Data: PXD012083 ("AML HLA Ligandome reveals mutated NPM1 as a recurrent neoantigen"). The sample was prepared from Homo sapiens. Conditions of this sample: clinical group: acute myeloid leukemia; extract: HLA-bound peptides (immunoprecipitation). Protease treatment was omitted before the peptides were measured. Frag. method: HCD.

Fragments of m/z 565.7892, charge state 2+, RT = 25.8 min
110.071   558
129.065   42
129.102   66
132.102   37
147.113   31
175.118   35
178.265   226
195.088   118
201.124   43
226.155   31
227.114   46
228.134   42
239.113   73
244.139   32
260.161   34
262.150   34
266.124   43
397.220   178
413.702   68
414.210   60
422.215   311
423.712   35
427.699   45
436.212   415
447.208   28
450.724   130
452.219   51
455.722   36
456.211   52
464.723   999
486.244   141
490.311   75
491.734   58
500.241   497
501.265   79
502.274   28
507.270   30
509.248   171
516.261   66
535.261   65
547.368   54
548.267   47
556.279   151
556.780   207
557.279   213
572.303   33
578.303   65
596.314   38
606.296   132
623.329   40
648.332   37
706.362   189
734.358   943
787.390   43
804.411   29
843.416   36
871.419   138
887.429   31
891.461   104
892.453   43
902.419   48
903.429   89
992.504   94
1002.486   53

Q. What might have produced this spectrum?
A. SRYQAQHGAL (0.99)

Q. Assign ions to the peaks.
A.
110.071: imm. H
129.065: internal GA
132.102: y1
195.088: internal HG
227.114: b2-17
244.139: b2
260.161: y3
266.124: internal QH
397.220: y4
427.699: b7-17(2+)
436.212: b7(2+)
455.722: b8-18(2+)
456.211: b8-17(2+)
464.723: b8(2+)
500.241: b9(2+)
507.270: a4
535.261: b4
556.780: precursor-18(2+)
557.279: precursor-17(2+)
578.303: a5
596.314: y6
606.296: b5
706.362: a6
734.358: b6
843.416: a7
871.419: b7
887.429: y8

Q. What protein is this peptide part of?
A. D site-binding protein (DBP, Q10586), residues 316 to 325.